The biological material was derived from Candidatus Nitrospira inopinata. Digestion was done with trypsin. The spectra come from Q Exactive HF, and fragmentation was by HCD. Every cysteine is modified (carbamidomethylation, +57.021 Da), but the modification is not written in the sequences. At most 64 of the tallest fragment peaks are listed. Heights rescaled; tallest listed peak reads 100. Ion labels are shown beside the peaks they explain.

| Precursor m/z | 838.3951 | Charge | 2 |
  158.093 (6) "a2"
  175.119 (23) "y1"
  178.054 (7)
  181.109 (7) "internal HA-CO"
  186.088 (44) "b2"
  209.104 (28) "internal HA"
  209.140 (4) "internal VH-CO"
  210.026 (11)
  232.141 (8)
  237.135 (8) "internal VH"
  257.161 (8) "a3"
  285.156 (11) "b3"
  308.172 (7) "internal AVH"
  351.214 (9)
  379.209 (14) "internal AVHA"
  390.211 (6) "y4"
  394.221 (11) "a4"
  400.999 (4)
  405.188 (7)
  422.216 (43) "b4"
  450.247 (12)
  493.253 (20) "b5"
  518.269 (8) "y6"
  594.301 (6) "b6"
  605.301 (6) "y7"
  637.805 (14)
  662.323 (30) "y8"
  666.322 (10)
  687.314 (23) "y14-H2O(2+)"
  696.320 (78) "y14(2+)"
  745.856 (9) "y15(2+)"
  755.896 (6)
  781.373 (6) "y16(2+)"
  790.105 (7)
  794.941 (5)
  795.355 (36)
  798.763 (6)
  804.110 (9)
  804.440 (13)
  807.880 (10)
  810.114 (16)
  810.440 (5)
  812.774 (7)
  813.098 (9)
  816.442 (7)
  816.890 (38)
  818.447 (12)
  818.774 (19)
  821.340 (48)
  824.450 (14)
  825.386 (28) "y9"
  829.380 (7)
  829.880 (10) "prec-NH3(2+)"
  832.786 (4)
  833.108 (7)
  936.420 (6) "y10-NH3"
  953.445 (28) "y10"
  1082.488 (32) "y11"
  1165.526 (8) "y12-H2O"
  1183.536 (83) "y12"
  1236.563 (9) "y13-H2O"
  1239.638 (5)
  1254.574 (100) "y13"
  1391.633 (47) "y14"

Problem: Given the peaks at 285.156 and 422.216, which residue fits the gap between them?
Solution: Between the peaks lies a gap of 137.060, matching histidine (H), for which the residue mass is 137.059.

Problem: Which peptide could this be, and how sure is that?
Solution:
1. (+43.01)-AAVHATEQYGSGAGASR, probability 90%